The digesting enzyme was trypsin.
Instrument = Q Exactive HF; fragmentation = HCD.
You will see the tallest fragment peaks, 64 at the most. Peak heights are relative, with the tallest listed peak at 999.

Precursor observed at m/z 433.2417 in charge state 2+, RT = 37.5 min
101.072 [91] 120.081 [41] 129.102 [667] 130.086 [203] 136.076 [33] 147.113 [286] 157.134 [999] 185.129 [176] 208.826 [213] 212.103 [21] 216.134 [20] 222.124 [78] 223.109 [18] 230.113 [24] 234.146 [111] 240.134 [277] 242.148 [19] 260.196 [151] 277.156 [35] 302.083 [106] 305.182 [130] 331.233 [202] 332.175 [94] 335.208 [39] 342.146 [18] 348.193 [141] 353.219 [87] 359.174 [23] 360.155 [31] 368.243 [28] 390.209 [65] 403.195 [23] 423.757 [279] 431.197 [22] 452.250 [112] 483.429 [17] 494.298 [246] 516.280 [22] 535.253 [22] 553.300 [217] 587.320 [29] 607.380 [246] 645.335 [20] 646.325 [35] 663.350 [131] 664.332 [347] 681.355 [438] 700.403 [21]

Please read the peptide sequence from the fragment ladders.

For the precursor at m/z 433.2417 in charge state 2+, the neutral mass is 864.469 Da.

y series, C-terminal residue first, counted from water plus a proton (19.018):
y1 147.113: +128.095 = K
y2 234.146: +87.033 = S
y3 305.182: +71.036 = A
y4 452.250: +147.068 = F
y5 553.300: +101.050 = T
y6 681.355: +128.055 = Q
Between the last y ion and the whole peptide (MH+): 184.12 = maybe A + L/I; order not shown

That gives [184.12]QTFASK; these steps do not settle the rest.

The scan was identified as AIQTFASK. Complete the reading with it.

The gap of 184.12 is AI, calculated 184.121.
Whole peptide: calculated 864.471 Da, measured 864.469.

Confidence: 99%
Ions assigned:
101.072 imm Q
120.081 imm F
129.102 y1-H2O
130.086 y1-NH3
147.113 y1
157.134 a2
185.129 b2
212.103 internal QT-H2O
216.134 y2-H2O
230.113 internal QT
234.146 y2
242.148 internal IQ
277.156 y5²⁺
305.182 y3
332.175 y6-H2O²⁺
452.250 y4
553.300 y5
663.350 y6-H2O
664.332 y6-NH3
681.355 y6